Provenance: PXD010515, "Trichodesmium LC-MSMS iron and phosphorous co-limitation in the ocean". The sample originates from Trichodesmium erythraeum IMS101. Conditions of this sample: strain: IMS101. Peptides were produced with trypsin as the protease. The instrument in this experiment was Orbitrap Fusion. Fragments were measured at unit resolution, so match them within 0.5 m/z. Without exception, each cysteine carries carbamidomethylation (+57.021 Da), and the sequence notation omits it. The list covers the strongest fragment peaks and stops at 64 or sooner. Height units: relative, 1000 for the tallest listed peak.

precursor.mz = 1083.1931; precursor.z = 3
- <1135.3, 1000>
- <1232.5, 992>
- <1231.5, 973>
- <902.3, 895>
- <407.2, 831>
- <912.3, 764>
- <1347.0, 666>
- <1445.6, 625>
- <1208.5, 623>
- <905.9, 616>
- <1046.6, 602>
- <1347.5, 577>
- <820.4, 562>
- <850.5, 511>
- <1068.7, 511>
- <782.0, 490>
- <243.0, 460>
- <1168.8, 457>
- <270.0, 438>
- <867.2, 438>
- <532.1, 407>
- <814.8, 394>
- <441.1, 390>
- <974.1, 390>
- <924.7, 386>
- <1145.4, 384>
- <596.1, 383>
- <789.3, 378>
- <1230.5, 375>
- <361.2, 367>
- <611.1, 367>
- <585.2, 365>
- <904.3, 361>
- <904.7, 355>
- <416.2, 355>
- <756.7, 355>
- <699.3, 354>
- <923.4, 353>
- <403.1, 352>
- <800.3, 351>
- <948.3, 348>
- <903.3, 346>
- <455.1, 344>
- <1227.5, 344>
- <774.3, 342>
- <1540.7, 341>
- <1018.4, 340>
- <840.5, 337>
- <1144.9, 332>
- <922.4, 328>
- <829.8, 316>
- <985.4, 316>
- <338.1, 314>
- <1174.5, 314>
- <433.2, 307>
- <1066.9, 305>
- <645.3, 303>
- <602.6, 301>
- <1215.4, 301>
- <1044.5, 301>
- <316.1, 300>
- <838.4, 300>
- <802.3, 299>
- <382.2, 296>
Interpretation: EIISLPIAHGEGCYYVDVDTLQELENNR (strong)
Calculated monoisotopic mass: 3246.5503 Da
Error: +2.2 ppm
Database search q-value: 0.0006
Protein: Phosphoribosylformylglycinamidine synthase subunit PurQ (purQ, Q113W6)
Residues: 134-161
Observed mass: 3246.557 Da
Order not shown by the fragments: E1-I2, I3-L5, P6-E11, G12-Y14, Y15-V16, D17-V18, T20-L21, N26-R28
Assigned peaks: 403.1 = y3, 532.1 = y4, 645.3 = y5, 774.3 = y6, 902.3 = y7, 1231.5 = y10, 1445.6 = y12, 1044.5 = y17^2, 1347.0 = y23^2, 243.0 = b2, 1540.7 = b14, 1066.9 = b19^2, 338.1 = b3-H2O, 903.3 = y7 isotope